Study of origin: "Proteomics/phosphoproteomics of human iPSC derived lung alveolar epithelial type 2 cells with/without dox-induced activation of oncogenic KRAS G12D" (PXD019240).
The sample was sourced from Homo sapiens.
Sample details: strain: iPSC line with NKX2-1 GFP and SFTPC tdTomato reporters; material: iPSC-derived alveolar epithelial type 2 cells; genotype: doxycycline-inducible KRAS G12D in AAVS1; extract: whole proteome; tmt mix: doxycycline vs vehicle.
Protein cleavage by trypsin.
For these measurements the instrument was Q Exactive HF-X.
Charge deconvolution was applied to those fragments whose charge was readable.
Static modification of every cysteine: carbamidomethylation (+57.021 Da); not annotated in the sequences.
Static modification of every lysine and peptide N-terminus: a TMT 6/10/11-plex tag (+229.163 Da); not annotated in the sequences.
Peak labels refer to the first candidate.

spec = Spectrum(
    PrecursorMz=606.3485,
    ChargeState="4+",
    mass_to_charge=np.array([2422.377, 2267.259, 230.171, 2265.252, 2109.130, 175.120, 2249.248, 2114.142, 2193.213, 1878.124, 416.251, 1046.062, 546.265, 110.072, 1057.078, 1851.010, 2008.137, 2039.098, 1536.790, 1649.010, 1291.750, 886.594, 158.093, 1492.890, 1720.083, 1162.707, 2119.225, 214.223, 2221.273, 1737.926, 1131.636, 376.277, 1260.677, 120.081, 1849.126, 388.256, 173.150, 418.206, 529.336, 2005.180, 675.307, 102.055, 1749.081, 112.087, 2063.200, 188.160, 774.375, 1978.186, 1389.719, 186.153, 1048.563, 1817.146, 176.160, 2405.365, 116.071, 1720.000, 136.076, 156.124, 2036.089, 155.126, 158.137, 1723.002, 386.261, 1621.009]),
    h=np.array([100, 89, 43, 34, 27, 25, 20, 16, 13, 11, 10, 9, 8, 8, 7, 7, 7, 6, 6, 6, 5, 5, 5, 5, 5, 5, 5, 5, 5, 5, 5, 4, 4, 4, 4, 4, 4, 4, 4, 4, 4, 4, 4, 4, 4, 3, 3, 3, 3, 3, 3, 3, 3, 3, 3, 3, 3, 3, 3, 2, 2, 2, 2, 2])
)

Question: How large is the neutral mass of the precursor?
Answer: 2421.365 Da, the result of (m/z minus 1.00728) times 4.

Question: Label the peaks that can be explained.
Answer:
175.120  y1 +R
418.206  y4 +GGE
546.265  y5 +Q
675.307  y6 +E
774.375  y7 +V
1131.636  y8 +K
1260.677  y9 +E
1389.719  y10 +E
1536.790  y11 +F
416.251  b1 +W
529.336  b2 +I
886.594  b3 +K
1162.707  b5 +FE
1291.750  b6 +E
1649.010  b7 +K
2005.180  b10 +VEQ
2119.225  b12 +GG
158.093  y1-NH3
388.256  a1
1621.009  a7
2422.377  prec
102.055  E immonium
112.087  R-NH3 immonium
120.081  F immonium
230.171  whole tag

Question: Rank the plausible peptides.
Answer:
1) WIKFEEKVEQGGER: firm, 99%